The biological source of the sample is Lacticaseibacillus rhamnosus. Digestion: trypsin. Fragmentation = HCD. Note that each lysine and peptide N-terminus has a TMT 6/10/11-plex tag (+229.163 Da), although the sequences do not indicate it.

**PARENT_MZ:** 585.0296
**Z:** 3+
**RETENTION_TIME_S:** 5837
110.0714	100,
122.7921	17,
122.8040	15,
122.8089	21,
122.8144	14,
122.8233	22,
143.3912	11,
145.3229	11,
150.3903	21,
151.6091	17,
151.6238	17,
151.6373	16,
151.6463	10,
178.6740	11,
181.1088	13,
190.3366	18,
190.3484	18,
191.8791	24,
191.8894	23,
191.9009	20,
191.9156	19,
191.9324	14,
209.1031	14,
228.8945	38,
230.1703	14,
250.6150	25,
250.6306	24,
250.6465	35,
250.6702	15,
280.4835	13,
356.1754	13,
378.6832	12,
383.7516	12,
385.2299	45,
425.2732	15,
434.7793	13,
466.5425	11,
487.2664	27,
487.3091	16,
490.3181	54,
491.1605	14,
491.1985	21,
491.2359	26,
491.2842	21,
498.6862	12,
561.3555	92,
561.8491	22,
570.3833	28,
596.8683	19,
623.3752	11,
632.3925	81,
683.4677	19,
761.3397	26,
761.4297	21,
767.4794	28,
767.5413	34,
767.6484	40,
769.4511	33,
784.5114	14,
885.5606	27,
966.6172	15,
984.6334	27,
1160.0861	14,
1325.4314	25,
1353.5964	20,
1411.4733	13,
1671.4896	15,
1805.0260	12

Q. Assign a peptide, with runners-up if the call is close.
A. LGVALTTVHAAGGK
Reliability: 0.99

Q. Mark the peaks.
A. 110.07 = imm(H) | 230.17 = cleaved tag | 385.23 = y6++ | 490.32 = y3 | 561.36 = y4 | 570.38 = b4 | 596.87 = b10++ | 623.38 = b11-H2O++ | 632.39 = y5 | 683.47 = b5 | 769.45 = y6 | 784.51 = b6 | 885.56 = b7 | 966.62 = b8-H2O | 984.63 = b8

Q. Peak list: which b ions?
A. b4, b5, b6, b7, b8 and b10.